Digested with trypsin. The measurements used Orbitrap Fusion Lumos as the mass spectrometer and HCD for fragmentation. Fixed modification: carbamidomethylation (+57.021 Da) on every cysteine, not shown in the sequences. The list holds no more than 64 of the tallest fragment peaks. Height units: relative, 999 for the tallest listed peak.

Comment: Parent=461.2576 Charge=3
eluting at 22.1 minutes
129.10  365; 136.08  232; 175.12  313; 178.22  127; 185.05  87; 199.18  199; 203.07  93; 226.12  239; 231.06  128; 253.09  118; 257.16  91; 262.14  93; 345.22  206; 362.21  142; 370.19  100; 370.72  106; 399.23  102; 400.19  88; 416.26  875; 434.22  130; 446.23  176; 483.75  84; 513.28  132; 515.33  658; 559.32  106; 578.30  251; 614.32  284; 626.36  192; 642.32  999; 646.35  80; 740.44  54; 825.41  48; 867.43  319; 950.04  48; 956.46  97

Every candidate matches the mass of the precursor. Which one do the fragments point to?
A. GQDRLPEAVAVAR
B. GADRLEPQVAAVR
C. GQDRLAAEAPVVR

B - GADRLEPQVAAVR. Ion matches (b and y): 7 for A, 13 for B and 1 for C.

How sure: 99%
Matched peaks:
ion	m/z
y1	175.12
y3	345.22
y4	416.26
y5	515.33
y7	740.44
y7^2+	370.72
b4	400.19
b5	513.28
b6	642.32
b7^2+	370.19
b8	867.43
b8^2+	434.22
b9^2+	483.75
y2-NH3	257.16
y4-NH3	399.23
y6-NH3	626.36
y7-NH3^2+	362.21
a6	614.32
int(PQ)	226.12